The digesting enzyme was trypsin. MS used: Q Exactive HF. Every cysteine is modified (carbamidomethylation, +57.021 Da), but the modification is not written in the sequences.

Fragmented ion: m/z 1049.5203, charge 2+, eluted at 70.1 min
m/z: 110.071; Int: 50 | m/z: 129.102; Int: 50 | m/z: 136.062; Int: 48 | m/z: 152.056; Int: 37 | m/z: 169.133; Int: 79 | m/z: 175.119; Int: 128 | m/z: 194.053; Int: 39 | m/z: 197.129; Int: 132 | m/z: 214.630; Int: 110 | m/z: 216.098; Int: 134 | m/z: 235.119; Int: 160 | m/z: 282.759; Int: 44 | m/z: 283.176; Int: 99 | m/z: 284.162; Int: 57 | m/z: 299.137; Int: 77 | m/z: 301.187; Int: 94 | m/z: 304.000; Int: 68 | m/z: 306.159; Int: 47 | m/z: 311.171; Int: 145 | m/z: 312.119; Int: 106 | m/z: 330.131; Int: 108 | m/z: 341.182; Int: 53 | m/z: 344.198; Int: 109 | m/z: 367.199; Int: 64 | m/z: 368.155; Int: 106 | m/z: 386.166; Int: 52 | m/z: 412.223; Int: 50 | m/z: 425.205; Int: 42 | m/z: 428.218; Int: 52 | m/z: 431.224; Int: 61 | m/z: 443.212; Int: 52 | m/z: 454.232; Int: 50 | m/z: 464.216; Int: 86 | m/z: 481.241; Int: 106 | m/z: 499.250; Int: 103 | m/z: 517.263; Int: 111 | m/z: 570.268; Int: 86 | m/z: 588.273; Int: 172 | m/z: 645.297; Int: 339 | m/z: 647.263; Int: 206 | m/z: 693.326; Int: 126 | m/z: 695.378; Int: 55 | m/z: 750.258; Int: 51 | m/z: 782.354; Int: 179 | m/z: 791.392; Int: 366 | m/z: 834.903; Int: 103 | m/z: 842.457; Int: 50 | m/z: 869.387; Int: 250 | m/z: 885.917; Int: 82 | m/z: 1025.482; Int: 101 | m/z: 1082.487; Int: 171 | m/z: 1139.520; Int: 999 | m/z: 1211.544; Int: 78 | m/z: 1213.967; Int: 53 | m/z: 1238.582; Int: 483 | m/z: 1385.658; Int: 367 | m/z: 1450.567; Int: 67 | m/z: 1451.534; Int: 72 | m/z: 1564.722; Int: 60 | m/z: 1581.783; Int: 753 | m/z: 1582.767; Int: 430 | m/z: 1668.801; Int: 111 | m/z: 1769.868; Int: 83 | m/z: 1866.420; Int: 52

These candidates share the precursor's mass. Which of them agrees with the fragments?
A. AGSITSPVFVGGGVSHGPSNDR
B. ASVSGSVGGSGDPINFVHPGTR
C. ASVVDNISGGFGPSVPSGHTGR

Answer A: AGSITSPVFVGGGVSHGPSNDR.

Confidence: very high
Interpreted peaks: Imm-H = 110.071; int PV-CO = 169.133; y1 = 175.119; int PV = 197.129; b3 = 216.098; int SPV = 284.162; int PSN = 299.137; b4-H2O = 311.171; int PVF = 344.198; b5-H2O = 412.223; b6-H2O = 499.250; b6 = 517.263; y12²⁺ = 570.268; y5 = 588.273; y6 = 645.297; y14²⁺ = 693.326; b8-H2O = 695.378; y7 = 782.354; y16²⁺ = 791.392; y17²⁺ = 834.903; y8 = 869.387; y10 = 1025.482; y11 = 1082.487; y12 = 1139.520; y13 = 1238.582; y14 = 1385.658; y16 = 1581.783; y17 = 1668.801; y18 = 1769.868